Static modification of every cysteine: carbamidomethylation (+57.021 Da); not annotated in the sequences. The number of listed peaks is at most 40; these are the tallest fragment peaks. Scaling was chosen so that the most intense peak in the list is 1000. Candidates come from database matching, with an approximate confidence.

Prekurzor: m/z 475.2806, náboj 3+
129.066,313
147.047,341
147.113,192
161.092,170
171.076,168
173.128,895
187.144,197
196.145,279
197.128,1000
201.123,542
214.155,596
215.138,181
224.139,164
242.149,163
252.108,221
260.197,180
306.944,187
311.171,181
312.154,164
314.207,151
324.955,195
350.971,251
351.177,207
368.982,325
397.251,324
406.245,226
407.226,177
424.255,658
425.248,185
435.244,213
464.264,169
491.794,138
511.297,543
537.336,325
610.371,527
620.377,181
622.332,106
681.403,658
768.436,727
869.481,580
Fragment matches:
mz,ion
147.113,y1
173.128,int(IS-CO)
187.144,int(LT-CO)
197.128,int(LT-H2O)
201.123,int(IS)
214.155,a2
215.138,int(LT)
224.139,b2-H2O
242.149,b2
252.108,int(NH)
260.197,y2
311.171,b3-H2O
312.154,b3-NH3
314.207,int(ISL)
351.177,int(VNH)
397.251,y3
424.255,b4-H2O
435.244,y8 2+
464.264,int(VNHL)
511.297,y4
537.336,b5-H2O
610.371,y5
681.403,y6
768.436,y7
869.481,y8
Leading candidate: QISLLTSAVNHLK, probability 0.99
Modified residues: none; Monoisotopic mass: 1422.8195 Da; Precursor mass error: +0.4 ppm; Share of listed intensity explained: 75%; Bond coverage: 9 of 12; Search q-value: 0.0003; Source protein: EF-hand calcium-binding domain-containing protein 14 (EFCAB14, O75071); Protein positions: 160-172; Organism: Homo sapiens; Order taken from the database: Q1-I2, S3-L5

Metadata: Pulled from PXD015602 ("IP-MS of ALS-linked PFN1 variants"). The sample was obtained from Homo sapiens. Experimental condition: extract: immunoprecipitation of PFN1. Cleavage enzyme: trypsin. Instrument: Q Exactive, HCD.